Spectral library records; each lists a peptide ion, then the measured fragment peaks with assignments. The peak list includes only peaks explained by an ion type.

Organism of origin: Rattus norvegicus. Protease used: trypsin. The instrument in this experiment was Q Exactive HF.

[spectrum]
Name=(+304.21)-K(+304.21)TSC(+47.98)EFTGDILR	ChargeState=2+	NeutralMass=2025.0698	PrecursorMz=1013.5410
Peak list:
175.12   0.334 "y1" / 271.18   0.031 "y2-NH3" / 288.20   0.197 "y2" / 305.21   0.072 "intact tag" /
401.29   0.402 "y3" / 516.31   0.145 "y4" / 573.34   0.769 "y5" / 656.37   0.031 "y6-H2O" /
674.38   0.722 "y6" / 709.52   0.061 "a1" / 737.52   0.454 "b1" / 803.44   0.075 "y7-H2O" /
821.45   1.000 "y7" / 838.56   0.134 "b2" / 897.60   0.041 "a3" / 907.58   0.045 "b3-H2O" /
925.60   0.188 "b3" / 932.48   0.116 "y8-H2O" / 950.49   0.719 "y8" / 1004.54   0.123 "precursor-H2O++" /
1076.60   0.040 "b4" / 1101.49   0.055 "y9" / 1177.64   0.034 "a5" / 1205.63   0.237 "b5" /
1289.57   0.037 "y11" / 1324.71   0.058 "a6" / 1352.70   0.069 "b6" / 1435.74   0.063 "b7-H2O" /
1453.75   0.027 "b7" / 1625.80   0.071 "b9"
Match confidence: highly likely, 90%

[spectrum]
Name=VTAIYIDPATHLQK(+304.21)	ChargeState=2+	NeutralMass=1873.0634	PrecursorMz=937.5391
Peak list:
110.07   0.049 "Imm-H" / 136.08   0.047 "Imm-Y" / 183.11   0.099 "b2-H2O" / 201.12   0.044 "b2" /
249.16   0.037 "int. IY-CO" / 254.15   0.370 "b3-H2O" / 272.16   0.096 "b3" / 277.15   0.050 "int. IY" /
286.18   0.055 "int. TAI" / 305.21   0.061 "intact tag" / 348.19   0.035 "int. AIY" / 357.25   0.134 "a4" /
379.21   0.032 "int. HLQ" / 385.24   0.132 "b4" / 392.18   0.039 "int. YID" / 407.20   0.047 "int. PATH" /
449.24   0.072 "int. TAIY" / 451.32   0.206 "y1" / 520.29   0.054 "int. PATHL" / 520.31   0.027 "a5" /
530.30   0.035 "b5-H2O" / 540.83   0.022 "y7-H2O++" / 548.31   0.055 "b5" / 562.35   0.057 "y2-NH3" /
579.38   0.254 "y2" / 648.35   0.052 "int. PATHLQ" / 661.39   0.035 "b6" / 692.46   0.255 "y3" /
801.96   0.030 "y11++" / 829.52   0.284 "y4" / 837.48   0.023 "y12++" / 930.57   0.123 "y5" /
1001.61   0.053 "y6" / 1080.65   0.027 "y7-H2O" / 1098.66   1.000 "y7" / 1182.62   0.030 "b11" /
1213.69   0.284 "y8" / 1295.70   0.026 "b12" / 1326.77   0.133 "y9" / 1423.76   0.023 "b13" /
1489.84   0.190 "y10" / 1874.07   0.122 "precursor"
Match confidence: almost certain, 99%

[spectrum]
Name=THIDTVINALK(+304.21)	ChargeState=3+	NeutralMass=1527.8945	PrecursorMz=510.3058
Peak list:
110.07   0.046 "Imm-H" / 158.09   0.083 "int. NA-CO" / 186.09   0.048 "int. NA" / 211.12   0.017 "a2" /
223.16   0.011 "int. HI-CO" / 228.13   0.090 "int. IN" / 239.11   0.210 "b2" / 251.15   0.020 "int. HI" /
282.71   0.017 "y2++" / 299.17   0.027 "int. INA" / 305.21   0.040 "intact tag" / 312.16   0.011 "int. IDT-H2O" /
330.17   0.012 "int. IDT" / 352.20   0.132 "b3" / 366.18   0.015 "int. HID" / 429.23   0.016 "int. IDTV" /
449.21   0.017 "b4-H2O" / 451.32   1.000 "y1" / 467.23   0.083 "b4" / 540.28   0.013 "a5" /
550.26   0.192 "b5-H2O" / 564.40   0.357 "y2" / 568.27   0.194 "b5" / 635.44   0.116 "y3" /
639.35   0.082 "a6" / 649.33   0.381 "b6-H2O" / 667.34   0.420 "b6" / 732.46   0.018 "y4-NH3" /
749.48   0.096 "y4" / 752.43   0.017 "a7" / 762.42   0.033 "b7-H2O" / 780.43   0.175 "b7" /
876.46   0.016 "b8-H2O" / 894.47   0.082 "b8" / 948.48   0.017 "b9-NH3" / 965.51   0.069 "b9"
Match confidence: almost certain, 99%